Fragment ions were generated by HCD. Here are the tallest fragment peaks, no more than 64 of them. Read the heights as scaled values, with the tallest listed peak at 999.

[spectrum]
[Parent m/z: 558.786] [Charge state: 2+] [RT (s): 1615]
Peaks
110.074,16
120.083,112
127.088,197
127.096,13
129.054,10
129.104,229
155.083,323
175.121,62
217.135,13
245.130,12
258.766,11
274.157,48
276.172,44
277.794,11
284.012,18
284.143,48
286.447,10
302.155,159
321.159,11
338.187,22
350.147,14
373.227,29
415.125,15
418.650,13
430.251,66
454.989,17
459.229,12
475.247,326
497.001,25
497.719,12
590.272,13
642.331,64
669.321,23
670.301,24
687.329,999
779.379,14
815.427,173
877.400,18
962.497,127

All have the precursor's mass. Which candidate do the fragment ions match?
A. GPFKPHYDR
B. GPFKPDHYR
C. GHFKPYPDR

GPFKPDHYR, candidate B.

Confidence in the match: 0.99
Fragment annotation: 110.074 -> imm H; 120.083 -> imm F; 127.088 -> a2; 155.083 -> b2; 175.121 -> y1; 217.135 -> int(PF-CO); 245.130 -> int(PF); 274.157 -> a3; 276.172 -> int(FK); 284.143 -> b3-H2O; 302.155 -> b3; 321.159 -> y2-NH3; 338.187 -> y2; 373.227 -> int(PFK); 430.251 -> b4; 475.247 -> y3; 590.272 -> y4; 642.331 -> b6; 669.321 -> y5-H2O; 670.301 -> y5-NH3; 687.329 -> y5; 815.427 -> y6; 962.497 -> y7